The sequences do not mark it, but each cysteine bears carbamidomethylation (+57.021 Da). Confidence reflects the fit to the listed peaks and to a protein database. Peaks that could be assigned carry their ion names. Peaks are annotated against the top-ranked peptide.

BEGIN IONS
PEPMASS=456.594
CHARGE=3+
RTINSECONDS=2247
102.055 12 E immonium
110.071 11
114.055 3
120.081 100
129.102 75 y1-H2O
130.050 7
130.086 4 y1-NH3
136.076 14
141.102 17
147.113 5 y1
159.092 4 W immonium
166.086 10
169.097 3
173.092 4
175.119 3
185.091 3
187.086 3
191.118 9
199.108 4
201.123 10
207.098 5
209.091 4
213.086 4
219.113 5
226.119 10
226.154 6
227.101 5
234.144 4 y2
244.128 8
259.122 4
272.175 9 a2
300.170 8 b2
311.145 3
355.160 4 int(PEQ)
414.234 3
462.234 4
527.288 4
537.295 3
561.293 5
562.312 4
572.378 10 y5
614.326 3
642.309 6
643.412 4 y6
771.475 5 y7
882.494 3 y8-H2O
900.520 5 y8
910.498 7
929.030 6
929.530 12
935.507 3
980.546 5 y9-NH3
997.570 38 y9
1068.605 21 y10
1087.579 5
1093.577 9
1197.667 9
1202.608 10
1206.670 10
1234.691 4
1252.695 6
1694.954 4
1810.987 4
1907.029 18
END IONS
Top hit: LWAPEQAPLKSK
Probability correct: 99%
Other candidates: none in contention
Modified residues: none; Calculated mass: 1366.7609 Da; Share of listed intensity explained: 35%; Bond coverage: 8 of 11; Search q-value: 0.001; Measured neutral mass: 1366.760 Da; Order not shown by the fragments: L1-W2, P8-K10

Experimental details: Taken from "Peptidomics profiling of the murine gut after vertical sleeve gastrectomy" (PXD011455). The sample derives from Mus musculus. Sample details: extract: 80% acetonitrile supernatant, HLB solid phase extraction, reduced and alkylated peptides. Protease digestion: not performed. Acquisition instrument: Q Exactive.